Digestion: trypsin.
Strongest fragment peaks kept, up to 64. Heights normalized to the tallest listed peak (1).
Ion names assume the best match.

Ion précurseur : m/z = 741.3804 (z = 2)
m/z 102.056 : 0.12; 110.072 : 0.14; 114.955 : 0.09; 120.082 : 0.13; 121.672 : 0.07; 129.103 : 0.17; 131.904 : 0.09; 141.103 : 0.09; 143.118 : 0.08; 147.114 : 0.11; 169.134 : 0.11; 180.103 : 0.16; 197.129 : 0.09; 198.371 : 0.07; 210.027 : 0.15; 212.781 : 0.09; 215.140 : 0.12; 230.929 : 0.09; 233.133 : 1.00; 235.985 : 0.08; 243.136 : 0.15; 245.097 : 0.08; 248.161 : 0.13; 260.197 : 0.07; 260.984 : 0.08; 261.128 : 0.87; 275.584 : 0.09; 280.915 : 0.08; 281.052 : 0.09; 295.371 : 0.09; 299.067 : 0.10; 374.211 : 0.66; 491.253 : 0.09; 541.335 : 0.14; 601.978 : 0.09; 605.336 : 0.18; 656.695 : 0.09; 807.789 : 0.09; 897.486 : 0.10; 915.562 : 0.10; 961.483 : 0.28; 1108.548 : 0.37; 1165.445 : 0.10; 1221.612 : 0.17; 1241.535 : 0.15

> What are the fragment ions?
147.114 [y1 +K], 248.161 [y2 +T], 605.336 [y5 +PM[Oxidation]I], 961.483 [y8 +NQN], 1108.548 [y9 +F], 261.128 [b2 +M[Oxidation]I], 374.211 [b3 +L], 129.103 [y1-18], 491.253 [y4-17], 541.335 [y5-64], 897.486 [y8-64], 197.129 [b2-64], 233.133 [a2], 215.140 [int(IT)], 245.097 [int(PM[Oxidation])], 120.082 [imm. F]

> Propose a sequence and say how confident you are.
M[Oxidation]ILFNQNPM[Oxidation]ITK
Confidence: confident

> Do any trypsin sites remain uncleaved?
Zero.

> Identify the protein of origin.
Chemotaxis regulatory protein ChePep (chePep, O25089, Helicobacter pylori), residues 3 to 14.